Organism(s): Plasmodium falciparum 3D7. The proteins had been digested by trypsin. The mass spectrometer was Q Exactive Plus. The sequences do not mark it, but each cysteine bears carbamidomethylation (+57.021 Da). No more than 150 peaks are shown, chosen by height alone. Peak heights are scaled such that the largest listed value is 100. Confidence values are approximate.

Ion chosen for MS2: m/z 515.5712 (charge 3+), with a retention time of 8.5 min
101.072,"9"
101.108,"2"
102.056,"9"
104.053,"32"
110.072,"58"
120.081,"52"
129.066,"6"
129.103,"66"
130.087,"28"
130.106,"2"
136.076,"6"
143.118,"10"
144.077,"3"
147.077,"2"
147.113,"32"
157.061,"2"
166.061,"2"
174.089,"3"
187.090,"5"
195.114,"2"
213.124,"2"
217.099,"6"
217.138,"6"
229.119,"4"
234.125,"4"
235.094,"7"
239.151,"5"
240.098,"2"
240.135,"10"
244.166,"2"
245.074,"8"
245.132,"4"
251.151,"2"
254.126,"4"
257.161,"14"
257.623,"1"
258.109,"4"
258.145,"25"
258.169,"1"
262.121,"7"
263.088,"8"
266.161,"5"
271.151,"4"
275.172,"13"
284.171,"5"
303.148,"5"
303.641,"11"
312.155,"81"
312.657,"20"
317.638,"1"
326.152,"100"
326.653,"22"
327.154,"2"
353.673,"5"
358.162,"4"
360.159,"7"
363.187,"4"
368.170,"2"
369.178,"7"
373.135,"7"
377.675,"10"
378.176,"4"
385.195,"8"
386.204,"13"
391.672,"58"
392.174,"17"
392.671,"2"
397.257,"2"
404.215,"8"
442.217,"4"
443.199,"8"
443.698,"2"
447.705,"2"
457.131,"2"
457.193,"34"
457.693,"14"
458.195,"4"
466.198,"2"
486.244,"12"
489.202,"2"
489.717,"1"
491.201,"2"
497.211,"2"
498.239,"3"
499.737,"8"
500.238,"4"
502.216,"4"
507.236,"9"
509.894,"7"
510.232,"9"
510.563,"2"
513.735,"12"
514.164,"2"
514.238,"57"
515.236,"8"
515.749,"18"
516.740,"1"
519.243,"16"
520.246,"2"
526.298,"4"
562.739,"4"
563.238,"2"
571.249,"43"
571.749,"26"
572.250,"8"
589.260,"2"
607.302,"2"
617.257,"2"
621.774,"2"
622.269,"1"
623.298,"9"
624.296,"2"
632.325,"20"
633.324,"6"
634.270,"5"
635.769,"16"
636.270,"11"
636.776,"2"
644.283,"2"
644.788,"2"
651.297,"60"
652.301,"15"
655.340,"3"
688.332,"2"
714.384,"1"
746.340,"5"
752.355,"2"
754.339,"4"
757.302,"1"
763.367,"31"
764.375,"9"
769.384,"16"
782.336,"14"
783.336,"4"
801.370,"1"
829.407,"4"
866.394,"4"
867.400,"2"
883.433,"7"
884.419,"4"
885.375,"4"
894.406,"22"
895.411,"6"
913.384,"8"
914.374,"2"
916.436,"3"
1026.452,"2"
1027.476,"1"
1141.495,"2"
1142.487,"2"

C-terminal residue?
Lysine [K].

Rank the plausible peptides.
NRNEHMMIDEQK
Conf.: 0.99

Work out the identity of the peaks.
147.11: y(1)+, 275.17: y(2)+, 404.22: y(3)+, 519.24: y(4)+, 632.33: y(5)+, 763.37: y(6)+, 894.41: y(7)+, 447.71: y(7)++, 271.15: b(2)+, 385.20: b(3)+, 257.62: b(4)++, 651.30: b(5)+, 326.15: b(5)++, 782.34: b(6)+, 391.67: b(6)++, 913.38: b(7)+, 457.19: b(7)++, 513.74: b(8)++, 1141.50: b(9)+, 571.25: b(9)++, 635.77: b(10)++, 129.10: y(1)-H2O+, 130.09: y(1)-NH3+, 257.16: y(2)-H2O+, 258.15: y(2)-NH3+, 386.20: y(3)-H2O+, 502.22: y(4)-NH3+, 746.34: y(6)-NH3+, 507.24: y(8)-H2O++, 254.13: b(2)-NH3+, 368.17: b(3)-NH3+, 497.21: b(4)-NH3+, 634.27: b(5)-NH3+, 317.64: b(5)-NH3++, 562.74: b(9)-NH3++, 623.30: a(5)+, 754.34: a(6)+, 509.89: precursor-NH3+++, 217.14: int(MI-CO), 229.12: int(ID), 235.09: int(MM-CO), 240.10: int(EQ-H2O), 245.13: int(MI), 258.11: int(EQ), 263.09: int(MM), 358.16: int(IDE), 360.16: int(MID), 373.14: int(DEQ), 489.20: int(MIDE), 491.20: int(MMID), 101.07: Imm-Q, 101.11: Imm-K, 102.06: Imm-E, 104.05: Imm-M, 110.07: Imm-H, 130.11: y(1)-H2O+ M+1, 326.65: b(5)++ M+1, 327.15: b(5)++ M+2, 392.17: b(6)++ M+1, 457.69: b(7)++ M+1, 458.20: b(7)++ M+2, 510.23: precursor-NH3+++ M+1, 510.56: precursor-NH3+++ M+2, 520.25: y(4)+ M+1, 563.24: b(9)-NH3++ M+1, 571.75: b(9)++ M+1, 572.25: b(9)++ M+2, 624.30: a(5)+ M+1, 633.32: y(5)+ M+1, 636.27: b(10)++ M+1, 636.78: b(10)++ M+2, 652.30: b(5)+ M+1, 764.38: y(6)+ M+1, 783.34: b(6)+ M+1, 895.41: y(7)+ M+1

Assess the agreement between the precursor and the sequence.
Computed m/z 515.5697, giving +3.0 ppm error.

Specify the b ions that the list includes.
b2, b3, b4, b5, b6, b7, b8, b9 and b10.